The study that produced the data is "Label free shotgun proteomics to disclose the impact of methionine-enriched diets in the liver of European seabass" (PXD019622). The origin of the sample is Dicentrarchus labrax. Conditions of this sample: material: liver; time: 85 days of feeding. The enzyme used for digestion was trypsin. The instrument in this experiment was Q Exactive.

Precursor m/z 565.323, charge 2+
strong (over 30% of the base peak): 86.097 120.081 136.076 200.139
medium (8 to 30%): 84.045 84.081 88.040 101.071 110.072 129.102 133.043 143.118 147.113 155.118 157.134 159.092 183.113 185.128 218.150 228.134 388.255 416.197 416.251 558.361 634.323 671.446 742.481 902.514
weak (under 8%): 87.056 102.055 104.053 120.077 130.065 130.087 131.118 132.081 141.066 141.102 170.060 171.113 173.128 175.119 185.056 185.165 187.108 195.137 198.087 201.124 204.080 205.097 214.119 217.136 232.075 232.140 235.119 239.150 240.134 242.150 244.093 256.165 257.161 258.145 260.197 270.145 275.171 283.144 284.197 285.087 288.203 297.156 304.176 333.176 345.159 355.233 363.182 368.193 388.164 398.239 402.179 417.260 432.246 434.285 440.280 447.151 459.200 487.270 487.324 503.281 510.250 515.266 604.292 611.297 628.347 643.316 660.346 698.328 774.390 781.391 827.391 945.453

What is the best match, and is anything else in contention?
NIC(+57.02)ALAVIQK (confident)

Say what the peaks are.
84.045,Imm-Q-NH3
84.081,Imm-K-NH3
86.097,Imm-L/I
87.056,a1
101.071,Imm-Q
129.102,y1-H2O
130.087,y1-NH3
133.043,Imm-C(cam)
147.113,y1
200.139,a2
228.134,b2
256.165,internal-ALA
257.161,y2-H2O
258.145,y2-NH3
275.171,y2
284.197,internal-LAV
345.159,internal-IC(+57.02)A
355.233,internal-ALAV
388.164,b3
388.255,y3
416.197,internal-C(+57.02)ALA
459.200,b4
487.324,y4
558.361,y5
671.446,y6
742.481,y7
902.514,y8
Likely interfering peptide: WDQSTFMGR [z=2] - y1 175.119, y2 232.140, y3 363.182, y4 510.250, y5 611.297, y6 698.328